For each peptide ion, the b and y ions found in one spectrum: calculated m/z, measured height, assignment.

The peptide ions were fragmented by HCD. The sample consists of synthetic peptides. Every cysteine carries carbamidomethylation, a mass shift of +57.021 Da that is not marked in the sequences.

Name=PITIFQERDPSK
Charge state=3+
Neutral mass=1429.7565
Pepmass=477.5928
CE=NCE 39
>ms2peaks
peak(147.113, 100) [y1]
peak(211.144, 40) [b2]
peak(234.145, 44) [y2]
peak(312.192, 16) [b3]
peak(331.198, 80) [y3]
peak(430.217, 3) [y7 2+]
peak(503.751, 12) [y8 2+]
peak(560.293, 4) [y9 2+]
peak(602.326, 10) [y5]
peak(610.817, 9) [y10 2+]
peak(731.368, 18) [y6]
peak(859.427, 27) [y7]
peak(1006.495, 64) [y8]
peak(1119.579, 9) [y9]
END

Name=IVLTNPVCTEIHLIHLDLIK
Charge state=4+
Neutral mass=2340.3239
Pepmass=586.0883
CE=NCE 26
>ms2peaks
peak(147.113, 6) [y1]
peak(187.144, 8) [y3 2+]
peak(213.160, 42) [b2]
peak(260.197, 1) [y2]
peak(326.244, 5) [b3]
peak(373.281, 4) [y3]
peak(427.292, 5) [b4]
peak(488.308, 2) [y4]
peak(535.632, 6) [y13 3+]
peak(541.334, 29) [b5]
peak(551.343, 4) [y9 2+]
peak(601.006, 44) [y15 3+]
peak(607.885, 6) [y10 2+]
peak(638.387, 9) [b6]
peak(639.021, 29) [y16 3+]
peak(672.406, 3) [y11 2+]
peak(672.703, 7) [y17 3+]
peak(710.398, 21) [y18 3+]
peak(722.930, 15) [y12 2+]
peak(738.451, 7) [y6]
peak(743.421, 4) [y19 3+]
peak(802.945, 100) [y13 2+]
peak(851.535, 5) [y7]
peak(852.479, 9) [y14 2+]
peak(901.006, 62) [y15 2+]
peak(958.027, 21) [y16 2+]
peak(964.619, 3) [y8]
peak(1008.551, 9) [y17 2+]
peak(1101.678, 4) [y9]
END

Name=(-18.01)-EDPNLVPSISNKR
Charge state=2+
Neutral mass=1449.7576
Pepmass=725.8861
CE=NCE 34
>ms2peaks
peak(175.119, 4) [y1]
peak(303.214, 1) [y2]
peak(324.119, 2) [b3]
peak(401.233, 5) [y7 2+]
peak(438.162, 48) [b4]
peak(504.289, 3) [y4]
peak(551.246, 30) [b5]
peak(612.857, 1) [y11 2+]
peak(617.373, 1) [y5]
peak(704.405, 3) [y6]
peak(801.458, 100) [y7]
peak(900.526, 13) [y8]
peak(1013.610, 2) [y9]
END

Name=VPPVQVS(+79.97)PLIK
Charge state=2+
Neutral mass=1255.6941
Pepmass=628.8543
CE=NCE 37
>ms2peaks
peak(147.113, 100) [y1]
peak(197.128, 81) [b2]
peak(260.197, 73) [y2]
peak(294.181, 26) [b3]
peak(470.334, 91) [y4]
peak(521.308, 26) [b5]
peak(579.320, 64) [y10 2+]
peak(1060.580, 34) [y9]
END

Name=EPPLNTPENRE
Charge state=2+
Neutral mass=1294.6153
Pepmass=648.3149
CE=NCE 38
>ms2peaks
peak(148.060, 10) [y1]
peak(227.103, 15) [b2]
peak(304.162, 8) [y2]
peak(322.654, 4) [y5 2+]
peak(324.155, 5) [b3]
peak(418.204, 44) [y3]
peak(437.239, 1) [b4]
peak(535.267, 8) [y9 2+]
peak(547.247, 5) [y4]
peak(574.788, 2) [b10 2+]
peak(583.794, 26) [y10 2+]
peak(644.300, 100) [y5]
peak(652.330, 1) [b6]
peak(745.348, 46) [y6]
peak(859.390, 54) [y7]
peak(972.474, 19) [y8]
peak(1069.527, 66) [y9]
peak(1166.580, 3) [y10]
END

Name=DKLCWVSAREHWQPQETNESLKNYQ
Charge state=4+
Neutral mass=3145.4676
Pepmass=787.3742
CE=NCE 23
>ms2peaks
peak(147.076, 100) [y1]
peak(244.129, 16) [b2]
peak(310.140, 6) [y2]
peak(357.213, 6) [b3]
peak(552.278, 7) [y4]
peak(566.272, 33) [b13 3+]
peak(623.306, 13) [b10 2+]
peak(641.309, 19) [b15 3+]
peak(665.362, 11) [y5]
peak(684.323, 39) [b16 3+]
peak(691.835, 13) [b11 2+]
peak(703.323, 7) [b5]
peak(718.006, 30) [b17 3+]
peak(725.844, 27) [y12 2+]
peak(752.394, 21) [y6]
peak(756.020, 23) [b18 3+]
peak(782.368, 17) [y19 3+]
peak(784.875, 13) [b12 2+]
peak(799.034, 60) [b19 3+]
peak(828.045, 26) [b20 3+]
peak(848.904, 91) [b13 2+]
peak(865.740, 13) [b21 3+]
peak(881.436, 13) [y7]
peak(908.438, 14) [b22 3+]
peak(946.452, 13) [b23 3+]
peak(961.460, 20) [b15 2+]
peak(968.456, 29) [y23 3+]
peak(995.479, 21) [y8]
peak(1000.807, 36) [b24 3+]
peak(1025.981, 11) [b16 2+]
peak(1076.505, 13) [b17 2+]
peak(1241.564, 6) [b20 2+]
END

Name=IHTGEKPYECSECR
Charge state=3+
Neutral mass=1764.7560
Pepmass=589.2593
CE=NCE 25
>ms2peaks
peak(251.150, 37) [b2]
peak(335.150, 5) [y2]
peak(352.198, 5) [b3]
peak(528.261, 2) [b9 2+]
peak(550.710, 5) [y8 2+]
peak(551.224, 4) [y4]
peak(614.758, 3) [y9 2+]
peak(666.357, 1) [b6]
peak(707.790, 16) [y11 2+]
peak(711.255, 4) [y5]
peak(716.314, 2) [b12 2+]
peak(758.314, 100) [y12 2+]
peak(826.843, 2) [y13 2+]
peak(840.297, 2) [y6]
peak(1100.414, 6) [y8]
END